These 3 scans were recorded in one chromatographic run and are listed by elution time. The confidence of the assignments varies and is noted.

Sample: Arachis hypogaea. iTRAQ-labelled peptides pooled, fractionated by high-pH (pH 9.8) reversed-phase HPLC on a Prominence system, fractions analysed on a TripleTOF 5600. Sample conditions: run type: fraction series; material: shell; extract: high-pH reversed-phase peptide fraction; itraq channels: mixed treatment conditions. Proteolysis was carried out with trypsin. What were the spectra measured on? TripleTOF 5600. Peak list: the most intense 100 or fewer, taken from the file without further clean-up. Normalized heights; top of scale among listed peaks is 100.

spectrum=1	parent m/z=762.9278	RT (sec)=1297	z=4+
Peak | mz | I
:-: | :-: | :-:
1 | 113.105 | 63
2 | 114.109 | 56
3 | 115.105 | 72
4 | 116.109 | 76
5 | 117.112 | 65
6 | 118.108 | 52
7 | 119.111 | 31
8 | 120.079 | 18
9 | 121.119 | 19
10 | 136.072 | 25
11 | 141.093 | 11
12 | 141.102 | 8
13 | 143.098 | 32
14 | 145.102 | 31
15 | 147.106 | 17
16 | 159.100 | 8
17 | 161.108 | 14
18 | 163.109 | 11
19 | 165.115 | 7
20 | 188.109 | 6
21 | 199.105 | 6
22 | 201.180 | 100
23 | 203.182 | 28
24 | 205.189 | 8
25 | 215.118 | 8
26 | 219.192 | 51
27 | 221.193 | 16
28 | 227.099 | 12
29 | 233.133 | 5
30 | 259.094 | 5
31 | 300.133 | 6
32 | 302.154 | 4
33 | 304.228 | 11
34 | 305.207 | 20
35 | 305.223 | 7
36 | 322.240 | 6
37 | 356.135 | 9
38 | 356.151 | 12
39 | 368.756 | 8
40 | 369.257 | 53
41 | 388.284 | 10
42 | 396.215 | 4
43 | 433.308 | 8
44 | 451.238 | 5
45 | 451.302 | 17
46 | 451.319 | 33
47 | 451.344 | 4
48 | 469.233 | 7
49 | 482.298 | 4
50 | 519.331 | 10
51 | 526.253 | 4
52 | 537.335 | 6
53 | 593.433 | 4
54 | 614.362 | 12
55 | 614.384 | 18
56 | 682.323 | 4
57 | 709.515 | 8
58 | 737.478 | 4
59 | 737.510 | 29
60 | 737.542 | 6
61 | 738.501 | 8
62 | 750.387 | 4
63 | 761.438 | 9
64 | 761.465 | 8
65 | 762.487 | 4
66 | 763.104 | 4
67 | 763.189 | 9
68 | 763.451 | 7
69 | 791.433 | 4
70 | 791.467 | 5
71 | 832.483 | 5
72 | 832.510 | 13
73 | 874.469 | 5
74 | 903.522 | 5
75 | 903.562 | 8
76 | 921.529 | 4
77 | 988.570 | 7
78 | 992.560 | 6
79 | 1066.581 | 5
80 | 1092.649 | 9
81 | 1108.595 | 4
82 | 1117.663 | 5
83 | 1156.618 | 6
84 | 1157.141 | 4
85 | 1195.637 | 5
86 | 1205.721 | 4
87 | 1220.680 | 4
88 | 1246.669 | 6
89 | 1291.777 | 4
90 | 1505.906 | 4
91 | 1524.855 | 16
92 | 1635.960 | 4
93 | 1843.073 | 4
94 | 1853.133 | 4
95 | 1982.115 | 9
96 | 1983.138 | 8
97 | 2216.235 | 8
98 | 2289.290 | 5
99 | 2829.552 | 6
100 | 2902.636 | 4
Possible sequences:
#1 [iTRAQ8plex]-K[iTRAQ8plex]PEEISK[iTRAQ8plex]EEYAAFYK[iTRAQ8plex] 99%
Chemical formula: C113[13C]28H222N30[15N]4O39; Theoretical neutral mass: 3047.7254 Da; Error: -14.2 ppm; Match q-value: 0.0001
Peak identities:
451.319: y1
614.384: y2
832.483: y4
903.522: y5
1066.581: y6
1195.637: y7
1156.618: y14^2
737.510: b1
369.257: b1^2
482.298: b3^2
1092.649: b4
1205.721: b5
433.308: y1-H2O
709.515: a1
113.105: reporter
114.109: reporter
115.105: reporter
116.109: reporter
117.112: reporter
118.108: reporter
119.111: reporter
121.119: reporter

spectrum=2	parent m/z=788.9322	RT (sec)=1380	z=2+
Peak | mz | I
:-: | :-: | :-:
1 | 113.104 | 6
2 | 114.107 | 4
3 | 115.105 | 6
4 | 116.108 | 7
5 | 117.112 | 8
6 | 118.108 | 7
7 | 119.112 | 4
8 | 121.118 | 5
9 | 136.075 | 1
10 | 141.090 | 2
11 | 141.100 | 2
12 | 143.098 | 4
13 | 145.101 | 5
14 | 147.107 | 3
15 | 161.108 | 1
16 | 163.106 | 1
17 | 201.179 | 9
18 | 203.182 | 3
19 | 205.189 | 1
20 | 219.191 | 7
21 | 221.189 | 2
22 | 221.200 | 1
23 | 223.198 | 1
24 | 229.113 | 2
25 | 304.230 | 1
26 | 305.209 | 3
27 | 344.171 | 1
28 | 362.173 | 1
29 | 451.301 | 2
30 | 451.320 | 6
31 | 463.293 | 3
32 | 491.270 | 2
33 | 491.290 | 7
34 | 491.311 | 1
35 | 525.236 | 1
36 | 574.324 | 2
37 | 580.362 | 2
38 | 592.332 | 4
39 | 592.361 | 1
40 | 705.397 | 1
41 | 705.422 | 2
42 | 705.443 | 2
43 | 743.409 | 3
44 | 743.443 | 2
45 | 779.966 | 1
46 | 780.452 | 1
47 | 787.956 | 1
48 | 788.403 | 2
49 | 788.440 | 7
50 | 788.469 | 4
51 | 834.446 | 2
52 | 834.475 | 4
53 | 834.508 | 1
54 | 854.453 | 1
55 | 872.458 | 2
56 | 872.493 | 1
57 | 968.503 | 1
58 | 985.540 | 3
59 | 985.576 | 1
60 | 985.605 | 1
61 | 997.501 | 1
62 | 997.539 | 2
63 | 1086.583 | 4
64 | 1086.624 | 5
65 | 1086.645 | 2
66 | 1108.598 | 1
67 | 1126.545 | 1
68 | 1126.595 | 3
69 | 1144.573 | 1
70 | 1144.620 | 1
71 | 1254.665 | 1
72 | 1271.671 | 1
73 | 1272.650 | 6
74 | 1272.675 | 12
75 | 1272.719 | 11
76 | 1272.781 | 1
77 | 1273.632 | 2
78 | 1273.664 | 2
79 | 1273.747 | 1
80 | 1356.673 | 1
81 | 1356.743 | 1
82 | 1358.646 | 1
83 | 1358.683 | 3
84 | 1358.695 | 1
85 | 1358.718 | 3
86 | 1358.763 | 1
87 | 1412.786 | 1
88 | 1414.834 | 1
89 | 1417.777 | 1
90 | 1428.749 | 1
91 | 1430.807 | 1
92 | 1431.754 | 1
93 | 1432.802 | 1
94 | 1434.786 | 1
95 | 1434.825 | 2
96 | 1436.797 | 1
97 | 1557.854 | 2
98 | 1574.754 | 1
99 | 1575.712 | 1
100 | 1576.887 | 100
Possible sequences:
#1 [iTRAQ8plex]-WTIEYEK[iTRAQ8plex] 60%
#2 [iTRAQ8plex]-WTLEYEK[iTRAQ8plex] 30%
Peak identities, taking the likeliest candidate:
451.320: y1
580.362: y2
743.409: y3
872.458: y4
985.540: y5
1086.583: y6
491.290: b1
592.332: b2
705.422: b3
834.475: b4
997.539: b5
854.453: y4-H2O
968.503: y5-NH3
574.324: b2-H2O
463.293: a1
1576.887: p
136.075: imm Y
113.104: reporter
114.107: reporter
115.105: reporter
116.108: reporter
117.112: reporter
118.108: reporter
119.112: reporter
121.118: reporter

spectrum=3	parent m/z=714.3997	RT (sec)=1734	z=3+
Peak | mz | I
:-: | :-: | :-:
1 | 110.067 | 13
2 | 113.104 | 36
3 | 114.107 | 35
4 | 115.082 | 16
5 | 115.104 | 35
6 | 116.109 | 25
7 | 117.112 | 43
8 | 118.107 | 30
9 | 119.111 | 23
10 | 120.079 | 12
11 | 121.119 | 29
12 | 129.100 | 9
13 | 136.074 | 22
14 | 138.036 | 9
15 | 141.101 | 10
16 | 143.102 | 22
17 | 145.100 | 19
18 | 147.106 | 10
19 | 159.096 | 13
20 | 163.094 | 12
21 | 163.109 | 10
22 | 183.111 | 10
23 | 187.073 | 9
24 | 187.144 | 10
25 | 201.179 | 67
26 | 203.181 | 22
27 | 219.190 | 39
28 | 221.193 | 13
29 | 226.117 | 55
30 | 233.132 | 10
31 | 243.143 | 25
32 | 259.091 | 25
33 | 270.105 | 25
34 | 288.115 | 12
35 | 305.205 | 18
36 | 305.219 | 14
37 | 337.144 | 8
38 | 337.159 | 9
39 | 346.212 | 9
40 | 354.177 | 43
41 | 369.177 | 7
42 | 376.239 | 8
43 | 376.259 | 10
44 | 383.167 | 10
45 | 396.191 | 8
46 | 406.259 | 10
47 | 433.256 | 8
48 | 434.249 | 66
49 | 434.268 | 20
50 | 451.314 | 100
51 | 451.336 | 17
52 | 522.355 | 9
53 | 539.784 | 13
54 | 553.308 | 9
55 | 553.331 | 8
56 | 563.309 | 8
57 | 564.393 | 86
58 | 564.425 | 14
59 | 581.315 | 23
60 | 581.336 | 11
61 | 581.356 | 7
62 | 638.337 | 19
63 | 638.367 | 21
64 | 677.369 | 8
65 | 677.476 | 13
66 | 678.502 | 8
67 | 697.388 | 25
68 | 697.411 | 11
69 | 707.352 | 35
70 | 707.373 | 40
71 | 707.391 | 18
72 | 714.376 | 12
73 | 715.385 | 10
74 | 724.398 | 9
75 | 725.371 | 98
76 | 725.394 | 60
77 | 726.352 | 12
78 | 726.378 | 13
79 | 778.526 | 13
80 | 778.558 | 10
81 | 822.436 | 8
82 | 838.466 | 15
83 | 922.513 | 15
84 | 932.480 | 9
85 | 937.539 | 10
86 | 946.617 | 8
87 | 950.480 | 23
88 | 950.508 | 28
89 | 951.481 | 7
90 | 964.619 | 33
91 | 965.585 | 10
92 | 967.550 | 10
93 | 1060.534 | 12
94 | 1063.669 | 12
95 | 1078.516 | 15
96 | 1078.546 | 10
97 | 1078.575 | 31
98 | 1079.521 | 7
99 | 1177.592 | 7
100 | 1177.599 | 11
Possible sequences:
#1 [iTRAQ8plex]-EFGSPQQVGETLIK[iTRAQ8plex] 99%
Chemical formula: C82[13C]14H157N23[15N]2O29; Theoretical neutral mass: 2140.1989 Da; Error: -10.1 ppm; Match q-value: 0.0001
Peak identities:
451.314: y1
564.393: y2
677.476: y3
778.526: y4
1063.669: y7
434.249: b1
581.315: b2
638.337: b3
725.371: b4
822.436: b5
950.480: b6
1078.546: b7
1177.599: b8
563.309: b2-H2O
707.373: b4-H2O
932.480: b6-H2O
1060.534: b7-H2O
406.259: a1
553.331: a2
270.105: internal GET-H2O
288.115: internal GET
113.104: reporter
114.107: reporter
115.104: reporter
116.109: reporter
117.112: reporter
118.107: reporter
119.111: reporter
121.119: reporter
726.378: b4 isotope
951.481: b6 isotope